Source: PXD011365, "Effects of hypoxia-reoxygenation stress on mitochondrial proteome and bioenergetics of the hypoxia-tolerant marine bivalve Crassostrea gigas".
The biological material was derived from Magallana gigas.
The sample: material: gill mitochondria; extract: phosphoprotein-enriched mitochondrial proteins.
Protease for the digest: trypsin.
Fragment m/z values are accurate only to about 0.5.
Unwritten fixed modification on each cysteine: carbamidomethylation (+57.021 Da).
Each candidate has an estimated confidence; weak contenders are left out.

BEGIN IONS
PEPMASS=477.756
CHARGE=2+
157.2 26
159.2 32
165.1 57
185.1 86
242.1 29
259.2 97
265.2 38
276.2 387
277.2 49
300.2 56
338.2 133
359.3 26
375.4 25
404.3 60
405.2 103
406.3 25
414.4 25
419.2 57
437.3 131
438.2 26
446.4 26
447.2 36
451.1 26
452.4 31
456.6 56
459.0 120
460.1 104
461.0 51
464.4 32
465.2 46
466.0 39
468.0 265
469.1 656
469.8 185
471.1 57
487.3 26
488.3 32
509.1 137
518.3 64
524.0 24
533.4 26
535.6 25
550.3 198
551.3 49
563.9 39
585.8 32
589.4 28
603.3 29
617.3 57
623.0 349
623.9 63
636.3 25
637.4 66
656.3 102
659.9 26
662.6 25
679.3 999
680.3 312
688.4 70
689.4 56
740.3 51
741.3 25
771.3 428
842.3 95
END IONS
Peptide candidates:
- FQELVYR (secure, 99%)
PTMs: none
Theoretical neutral mass: 953.4971 Da
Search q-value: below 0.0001
Measured neutral mass: 953.497 Da
Stretches of unproven order: F1-Q2, Y6-R7
Interpreted peaks:
338.2  y(2)
437.3  y(3)
550.3  y(4)
679.3  y(5)
276.2  b(2)
405.2  b(3)
518.3  b(4)
617.3  b(5)
157.2  y(1)-H2O
419.2  y(3)-H2O
533.4  y(4)-NH3
259.2  b(2)-NH3
589.4  a(5)
469.1  precursor-H2O^2+
406.3  b(3) M+1
438.2  y(3) M+1
551.3  y(4) M+1
680.3  y(5) M+1